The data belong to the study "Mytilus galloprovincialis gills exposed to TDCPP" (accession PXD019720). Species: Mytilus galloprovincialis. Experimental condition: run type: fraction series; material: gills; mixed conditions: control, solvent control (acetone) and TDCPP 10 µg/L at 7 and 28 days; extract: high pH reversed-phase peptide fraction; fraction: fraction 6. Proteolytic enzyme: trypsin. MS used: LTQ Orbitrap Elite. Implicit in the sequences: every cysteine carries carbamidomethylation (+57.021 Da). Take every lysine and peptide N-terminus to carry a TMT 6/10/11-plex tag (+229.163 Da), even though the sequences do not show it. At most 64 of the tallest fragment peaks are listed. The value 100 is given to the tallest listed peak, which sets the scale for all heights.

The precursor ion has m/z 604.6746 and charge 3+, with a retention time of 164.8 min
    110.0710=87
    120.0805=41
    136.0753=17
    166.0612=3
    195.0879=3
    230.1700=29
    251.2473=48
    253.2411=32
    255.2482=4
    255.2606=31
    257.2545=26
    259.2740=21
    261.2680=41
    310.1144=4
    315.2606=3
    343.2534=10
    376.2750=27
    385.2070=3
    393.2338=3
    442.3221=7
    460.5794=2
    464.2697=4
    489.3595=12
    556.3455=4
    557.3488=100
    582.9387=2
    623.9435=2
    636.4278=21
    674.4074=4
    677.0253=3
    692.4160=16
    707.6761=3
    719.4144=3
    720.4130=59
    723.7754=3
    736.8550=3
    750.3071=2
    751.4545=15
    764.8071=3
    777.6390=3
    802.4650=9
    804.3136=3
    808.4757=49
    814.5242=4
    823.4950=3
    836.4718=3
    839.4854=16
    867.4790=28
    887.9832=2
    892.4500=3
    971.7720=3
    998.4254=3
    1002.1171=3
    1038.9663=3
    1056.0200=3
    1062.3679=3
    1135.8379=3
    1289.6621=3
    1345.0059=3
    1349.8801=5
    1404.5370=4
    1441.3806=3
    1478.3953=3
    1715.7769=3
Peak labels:
110.0710,immonium H
120.0805,immonium F
136.0753,immonium Y
195.0879,HG internal
230.1700,intact tag
310.1144,HGD internal
315.2606,a1+
343.2534,b1+
376.2750,y1+
442.3221,b2+
464.2697,y6-H2O++
489.3595,y2+
557.3488,b3+
636.4278,y3+
692.4160,a4+
720.4130,b4+
751.4545,y4+
808.4757,y5+
839.4854,a5+
867.4790,b5+
Matches: {"LVDYFHGDFLK": 0.99}
PTMs: only the fixed ones; Elemental formula: C82[13C]8H132N16[15N]2O21; Calculated monoisotopic mass: 1811.0024 Da; Precursor mass error: -0.2 ppm; Explained intensity: 63%; Bond coverage: 10 of 10; Neutral mass: 1811.002 Da; Order taken from the database: none